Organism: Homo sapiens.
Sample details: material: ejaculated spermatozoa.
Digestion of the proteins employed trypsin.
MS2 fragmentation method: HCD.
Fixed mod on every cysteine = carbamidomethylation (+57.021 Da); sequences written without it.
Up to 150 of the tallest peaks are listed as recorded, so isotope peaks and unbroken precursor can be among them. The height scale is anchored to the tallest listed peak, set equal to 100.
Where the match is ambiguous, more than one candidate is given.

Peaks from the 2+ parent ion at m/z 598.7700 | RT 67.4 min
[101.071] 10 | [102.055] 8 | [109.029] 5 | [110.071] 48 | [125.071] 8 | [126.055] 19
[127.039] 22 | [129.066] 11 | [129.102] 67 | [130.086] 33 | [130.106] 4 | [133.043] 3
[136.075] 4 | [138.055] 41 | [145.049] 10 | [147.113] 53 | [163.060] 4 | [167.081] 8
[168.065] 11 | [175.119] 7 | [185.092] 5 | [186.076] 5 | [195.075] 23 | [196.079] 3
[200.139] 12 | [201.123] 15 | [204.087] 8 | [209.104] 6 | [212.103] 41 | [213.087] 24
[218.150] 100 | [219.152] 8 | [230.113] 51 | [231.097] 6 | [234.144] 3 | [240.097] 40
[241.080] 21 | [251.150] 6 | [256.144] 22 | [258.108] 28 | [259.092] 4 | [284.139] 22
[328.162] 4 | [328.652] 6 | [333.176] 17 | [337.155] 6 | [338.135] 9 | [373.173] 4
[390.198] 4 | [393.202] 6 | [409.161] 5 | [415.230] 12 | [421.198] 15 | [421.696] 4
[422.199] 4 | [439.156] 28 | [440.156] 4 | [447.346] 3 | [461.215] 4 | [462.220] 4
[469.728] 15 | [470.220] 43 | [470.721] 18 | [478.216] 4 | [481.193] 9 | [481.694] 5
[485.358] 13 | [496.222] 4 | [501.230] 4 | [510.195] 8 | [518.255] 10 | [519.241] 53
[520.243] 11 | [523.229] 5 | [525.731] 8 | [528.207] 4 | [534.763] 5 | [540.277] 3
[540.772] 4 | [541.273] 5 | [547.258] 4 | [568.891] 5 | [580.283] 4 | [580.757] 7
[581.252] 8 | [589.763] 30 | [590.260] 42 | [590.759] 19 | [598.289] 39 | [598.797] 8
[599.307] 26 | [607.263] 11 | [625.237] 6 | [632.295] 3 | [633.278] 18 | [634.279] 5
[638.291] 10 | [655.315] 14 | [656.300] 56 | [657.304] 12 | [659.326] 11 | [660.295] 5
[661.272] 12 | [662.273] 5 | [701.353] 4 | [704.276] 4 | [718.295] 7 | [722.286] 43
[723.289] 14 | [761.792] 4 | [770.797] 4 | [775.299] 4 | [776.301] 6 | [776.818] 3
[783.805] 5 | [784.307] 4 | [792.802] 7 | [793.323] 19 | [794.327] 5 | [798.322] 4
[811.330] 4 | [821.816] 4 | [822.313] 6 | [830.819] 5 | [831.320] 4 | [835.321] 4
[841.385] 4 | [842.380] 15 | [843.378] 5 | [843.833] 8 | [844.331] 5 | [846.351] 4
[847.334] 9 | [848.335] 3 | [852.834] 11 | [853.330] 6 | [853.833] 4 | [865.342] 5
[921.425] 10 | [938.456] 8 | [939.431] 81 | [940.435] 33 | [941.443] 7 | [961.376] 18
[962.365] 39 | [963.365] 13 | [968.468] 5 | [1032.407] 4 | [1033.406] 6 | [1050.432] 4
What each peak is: 147.11: y1 +K, 218.15: y2 +A, 333.18: y3 +N(deam), 462.22: y4 +E, 519.24: y5 +G, 656.30: y6 +H, 328.65: y6++, 842.38: y7 +W, 939.43: y8 +P, 470.22: y8++, 258.11: b2 +QE, 1050.43: b9, 129.10: y1-H2O, 130.09: y1-NH3, 200.14: y2-H2O, 201.12: y2-NH3, 501.23: y5-H2O, 638.29: y6-H2O, 921.43: y8-H2O, 461.22: y8-H2O++, 525.73: y9-H2O++, 240.10: b2-H2O, 241.08: b2-NH3, 338.14: b3-NH3, 523.23: b4-H2O, 660.30: b5-H2O, 661.27: b5-NH3, 718.30: b6-NH3, 846.35: b7-H2O, 847.33: b7-NH3, 961.38: b8-H2O, 962.37: b8-NH3, 481.19: b8-H2O++, 1032.41: b9-H2O, 1033.41: b9-NH3, 101.07: a1, 230.11: a2, 589.76: prec-H2O++, 590.26: prec-NH3++, 256.14: internal PW-CO, 284.14: internal PW, 421.20: internal PWH, 439.16: internal HGEN(deam), 478.22: internal PWHG, 607.26: internal PWHGE, 722.29: internal PWHGEN(deam), 102.06: imm(E), 110.07: imm(H), 130.11: y1-H2O isotope, 219.15: y2 isotope, 422.20: internal PWH isotope, 440.16: internal HGEN(deam) isotope, 470.72: y8++ isotope, 481.69: b8-H2O++ isotope, 520.24: y5 isotope, 590.76: prec-NH3++ isotope, 657.30: y6 isotope, 662.27: b5-NH3 isotope, 723.29: internal PWHGEN(deam) isotope, 843.38: y7 isotope, 848.34: b7-NH3 isotope, 940.44: y8 isotope, 941.44: y8 2nd isotope, 963.37: b8-NH3 isotope
Sequences that fit:
1) QEPWHGEN(deam)AK - 99%
Molecular formula: C52H73N15O18; Monoisotopic mass: 1195.5258 Da; Precursor mass error: -0.3 ppm; Intensity explained: 64%; Source protein: Semenogelin-1 (SEMG1, P04279); Taxon: Homo sapiens; Order taken from the database: Q1-E2